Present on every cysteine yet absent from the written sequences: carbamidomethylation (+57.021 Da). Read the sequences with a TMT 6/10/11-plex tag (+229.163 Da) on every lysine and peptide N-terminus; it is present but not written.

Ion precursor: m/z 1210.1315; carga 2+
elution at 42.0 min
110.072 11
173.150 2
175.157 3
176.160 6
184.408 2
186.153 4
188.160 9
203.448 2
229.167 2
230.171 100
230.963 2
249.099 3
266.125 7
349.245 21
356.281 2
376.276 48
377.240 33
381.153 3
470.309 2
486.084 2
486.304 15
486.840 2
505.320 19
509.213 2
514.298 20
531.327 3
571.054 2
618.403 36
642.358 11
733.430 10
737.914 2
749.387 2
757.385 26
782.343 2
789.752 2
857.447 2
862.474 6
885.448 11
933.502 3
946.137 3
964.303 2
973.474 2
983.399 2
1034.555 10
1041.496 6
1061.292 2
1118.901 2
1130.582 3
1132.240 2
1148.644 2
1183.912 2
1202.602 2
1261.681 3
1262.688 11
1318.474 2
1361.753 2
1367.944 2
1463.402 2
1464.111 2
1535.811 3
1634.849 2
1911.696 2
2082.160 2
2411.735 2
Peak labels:
- y1 +K, 376.276
- y2 +E, 505.320
- y3 +I, 618.403
- y4 +D, 733.430
- y5 +E, 862.474
- y6 +A, 933.502
- y7 +T, 1034.555
- y10 +GGL, 1261.681
- b1 +F, 377.240
- b2 +H, 514.298
- b3 +Q, 642.358
- b4 +D, 757.385
- b5 +Q, 885.448
- b7-H2O, 1041.496
- a1, 349.245
- a2, 486.304
- a5, 857.447
- int. HQ, 266.125
- int. HQD, 381.153
- int. HQDQ, 509.213
- immonium H, 110.072
- whole tag, 230.171
Match: FHQDQSSVGGLTAEDIEK
Probability: 99%
Also possible: none in contention
Elemental formula: C99[13C]8H169N25[15N]2O36
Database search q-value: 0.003
Source protein: Atypical kinase COQ8A, mitochondrial (Coq8a, Q60936)
Taxon: Mus musculus
Specificity: one end was not made by the enzyme

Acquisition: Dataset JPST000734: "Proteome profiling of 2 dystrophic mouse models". Sample source (organism): Mus musculus. The sample: strain: C57BL/6 background; material: tibialis anterior muscle; health: mixed: healthy and Duchenne muscular dystrophy models; time: 16 weeks of age; multiplexed genotypes: wild type, mdx, mdx52 (3 mice each); fraction: IEF fraction 40. Proteolysis: trypsin. The peptide ions were fragmented by HCD; the mass spectrometer was Q Exactive.